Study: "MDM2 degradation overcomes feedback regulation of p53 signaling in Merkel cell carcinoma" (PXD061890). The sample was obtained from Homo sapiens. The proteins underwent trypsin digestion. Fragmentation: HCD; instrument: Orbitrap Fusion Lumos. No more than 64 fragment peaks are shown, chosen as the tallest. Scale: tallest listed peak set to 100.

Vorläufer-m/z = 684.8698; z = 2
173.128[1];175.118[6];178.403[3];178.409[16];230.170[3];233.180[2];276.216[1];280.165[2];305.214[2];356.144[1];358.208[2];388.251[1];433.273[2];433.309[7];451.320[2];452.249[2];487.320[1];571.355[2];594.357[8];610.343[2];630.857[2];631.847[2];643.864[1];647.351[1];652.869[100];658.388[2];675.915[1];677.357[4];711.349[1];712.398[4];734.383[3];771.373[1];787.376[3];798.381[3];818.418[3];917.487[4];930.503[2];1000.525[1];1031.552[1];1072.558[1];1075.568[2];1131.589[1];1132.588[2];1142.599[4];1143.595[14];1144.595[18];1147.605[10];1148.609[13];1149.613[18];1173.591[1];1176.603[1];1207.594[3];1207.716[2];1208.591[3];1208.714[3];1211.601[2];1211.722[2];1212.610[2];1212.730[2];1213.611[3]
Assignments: y1 at 175.118, y5 at 571.355, y6 at 658.388, y7 at 818.418, y8 at 917.487, b1 at 452.249, b3 at 711.349, b4 at 798.381, y3-NH3 at 358.208, b2-CH4SO at 487.320, b3-CH4SO at 647.351, b4-CH4SO at 734.383, b6-CH4SO at 930.503, b7-CH4SO at 1031.552, b8-H2O at 1176.603, p-CH4SO++ at 652.869, whole tag at 305.214
Best hit: [TMTpro]-M[Oxidation]VC[Carbamidomethyl]SPVTVR
Estimated probability: 0.90
Elemental formula: C51[13C]7H102N14[15N]2O17S2; Calculated mass: 1367.7226 Da; Precursor mass error: +1.8 ppm; Bond coverage: 5 of 8; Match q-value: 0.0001; Precursor neutral mass: 1367.725 Da